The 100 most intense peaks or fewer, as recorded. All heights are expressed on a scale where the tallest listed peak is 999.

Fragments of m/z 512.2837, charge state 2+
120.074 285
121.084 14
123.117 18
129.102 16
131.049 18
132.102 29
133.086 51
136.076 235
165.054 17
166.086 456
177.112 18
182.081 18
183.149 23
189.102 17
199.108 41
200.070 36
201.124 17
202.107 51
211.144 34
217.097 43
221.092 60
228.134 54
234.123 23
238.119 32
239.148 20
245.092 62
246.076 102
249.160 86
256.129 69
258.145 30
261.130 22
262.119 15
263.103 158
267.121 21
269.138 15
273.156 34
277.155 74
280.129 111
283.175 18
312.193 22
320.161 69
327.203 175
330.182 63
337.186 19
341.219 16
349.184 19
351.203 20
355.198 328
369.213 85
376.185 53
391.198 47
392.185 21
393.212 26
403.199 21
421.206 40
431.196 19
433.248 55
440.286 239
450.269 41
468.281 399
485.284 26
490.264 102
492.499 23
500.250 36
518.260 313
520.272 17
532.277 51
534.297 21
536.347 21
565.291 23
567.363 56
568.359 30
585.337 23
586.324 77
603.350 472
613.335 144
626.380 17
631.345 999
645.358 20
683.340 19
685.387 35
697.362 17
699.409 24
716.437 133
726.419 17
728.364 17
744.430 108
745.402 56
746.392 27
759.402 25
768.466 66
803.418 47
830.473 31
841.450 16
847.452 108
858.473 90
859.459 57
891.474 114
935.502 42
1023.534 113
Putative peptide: LPTGVYLNF (prob. 0.99)
Molecular formula: C50H74N10O13
Calculated mass: 1022.5437 Da
Error: +8.9 ppm
Explained intensity: 64%
Bond coverage: 7 of 8
Precursor neutral mass: 1022.553 Da
What each peak is:
631.345	b6+
603.350	a6+
166.086	y1+
468.281	b5+
355.198	int PTGV
518.260	int PTGVY
440.286	a5+
136.076	Y immonium
263.103	y2-NH3+
613.335	b6-H2O+
716.437	a7+
280.129	y2+
744.430	b7+
490.264	int VYLN
858.473	b8+
369.213	b4+
256.129	int PTG
320.161	int GVY
433.248	int GVYL
376.185	y3-NH3+
391.198	int YLN
450.269	b5-H2O+
421.206	int TGVY
211.144	b2+
238.119	int PTG-H2O
830.473	a8+
258.145	int TGV
393.212	y3+
183.149	a2+
312.193	b3+
351.203	b4-H2O+
726.419	b7-H2O+
341.219	a4+
841.450	b8-NH3+
262.119	y2-H2O+

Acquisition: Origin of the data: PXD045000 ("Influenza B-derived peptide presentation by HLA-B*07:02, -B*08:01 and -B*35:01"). Sample species: Homo sapiens. Take into account that no protease digestion was applied to these peptides. What were the spectra measured on? Q Exactive.